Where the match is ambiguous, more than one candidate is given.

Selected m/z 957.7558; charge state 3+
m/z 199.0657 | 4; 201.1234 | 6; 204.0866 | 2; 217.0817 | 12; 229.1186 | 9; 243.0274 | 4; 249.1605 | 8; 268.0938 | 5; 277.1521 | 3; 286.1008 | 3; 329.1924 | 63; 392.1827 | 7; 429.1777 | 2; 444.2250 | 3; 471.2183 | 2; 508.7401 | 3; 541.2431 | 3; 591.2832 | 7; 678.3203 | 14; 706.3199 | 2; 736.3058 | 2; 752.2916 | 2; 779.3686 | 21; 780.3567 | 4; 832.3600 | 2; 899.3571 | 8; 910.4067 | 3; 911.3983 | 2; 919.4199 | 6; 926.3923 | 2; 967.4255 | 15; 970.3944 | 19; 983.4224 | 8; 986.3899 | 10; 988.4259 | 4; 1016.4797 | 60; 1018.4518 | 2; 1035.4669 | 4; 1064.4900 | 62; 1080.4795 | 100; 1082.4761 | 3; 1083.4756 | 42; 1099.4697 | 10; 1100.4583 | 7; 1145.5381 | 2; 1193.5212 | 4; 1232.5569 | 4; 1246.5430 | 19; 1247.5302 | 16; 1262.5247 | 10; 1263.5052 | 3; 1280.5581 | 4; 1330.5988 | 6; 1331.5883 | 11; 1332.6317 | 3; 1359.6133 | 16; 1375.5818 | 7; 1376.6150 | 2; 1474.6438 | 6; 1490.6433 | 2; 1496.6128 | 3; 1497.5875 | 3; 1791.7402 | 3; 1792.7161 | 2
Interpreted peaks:
329.1924 → y3
444.2250 → y4
591.2832 → y5
678.3203 → y6
779.3686 → y7
910.4067 → y8
967.4255 → y9
1064.4900 → y10
1193.5212 → y11
1280.5581 → y12
1496.6128 → y14
229.1186 → b2
986.3899 → b9
1099.4697 → b10
1262.5247 → b11
1490.6433 → b13
1035.4669 → b10-CH4SO
541.2431 → b10-H2O²⁺
201.1234 → a2
392.1827 → internal-YID
ID: LDM(+15.99)EASDHAIYIDTSEPGMTSFDGPR (65%) or LDMEASDHAIYIDTSEPGM(+15.99)TSFDGPR (30%)
Species: Sordaria macrospora

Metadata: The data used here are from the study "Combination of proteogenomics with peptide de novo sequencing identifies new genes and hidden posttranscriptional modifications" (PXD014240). This one is from Sordaria macrospora. Sample details: strain: R19027 (wild type); genotype: wild type; genome: PRJNA391581; material: mycelium; time: 7 days; medium: BMM liquid medium; method: trypsin digestion, pH 8. Digestion: trypsin.